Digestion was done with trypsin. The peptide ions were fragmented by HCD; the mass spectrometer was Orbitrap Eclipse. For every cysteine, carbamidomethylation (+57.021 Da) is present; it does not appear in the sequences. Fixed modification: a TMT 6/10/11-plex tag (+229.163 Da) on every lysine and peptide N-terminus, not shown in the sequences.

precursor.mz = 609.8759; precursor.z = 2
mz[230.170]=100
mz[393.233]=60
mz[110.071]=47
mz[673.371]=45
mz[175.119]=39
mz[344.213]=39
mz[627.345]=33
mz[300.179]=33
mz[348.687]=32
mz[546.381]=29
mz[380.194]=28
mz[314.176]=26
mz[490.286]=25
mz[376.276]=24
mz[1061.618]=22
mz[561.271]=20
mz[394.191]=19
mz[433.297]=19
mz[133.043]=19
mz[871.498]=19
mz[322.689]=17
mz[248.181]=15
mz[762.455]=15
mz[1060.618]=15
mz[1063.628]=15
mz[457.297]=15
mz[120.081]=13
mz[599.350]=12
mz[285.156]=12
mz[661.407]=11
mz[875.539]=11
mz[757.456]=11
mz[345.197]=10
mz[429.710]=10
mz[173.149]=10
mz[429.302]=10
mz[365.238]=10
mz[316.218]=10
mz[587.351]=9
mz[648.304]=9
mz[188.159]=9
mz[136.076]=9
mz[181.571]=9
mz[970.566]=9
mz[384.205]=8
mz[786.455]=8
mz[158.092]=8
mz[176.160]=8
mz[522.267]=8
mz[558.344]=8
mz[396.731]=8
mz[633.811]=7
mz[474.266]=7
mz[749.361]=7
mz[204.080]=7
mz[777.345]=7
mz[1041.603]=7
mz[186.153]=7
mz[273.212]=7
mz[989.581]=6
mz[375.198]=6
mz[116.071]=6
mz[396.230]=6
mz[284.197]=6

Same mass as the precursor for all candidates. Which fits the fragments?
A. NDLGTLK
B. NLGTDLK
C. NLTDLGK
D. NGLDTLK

It is C, NLTDLGK. The matched b and y ions number 3 for A, 5 for B, 11 for C and 3 for D.

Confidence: secure
Peak annotations:
| m/z | ion |
|---|---|
| 230.170 | intact tag |
| 316.218 | a1 |
| 344.213 | b1 |
| 376.276 | y1 |
| 429.302 | a2 |
| 433.297 | y2 |
| 457.297 | b2 |
| 546.381 | y3 |
| 558.344 | b3 |
| 661.407 | y4 |
| 673.371 | b4 |
| 762.455 | y5 |
| 786.455 | b5 |
| 875.539 | y6 |
Probable second peptide in the scan: DTDSEEEIREAFR (3+, m/z 609.30): y1 175.119, y4 522.267, b3 561.271, b4 648.304, b5 777.345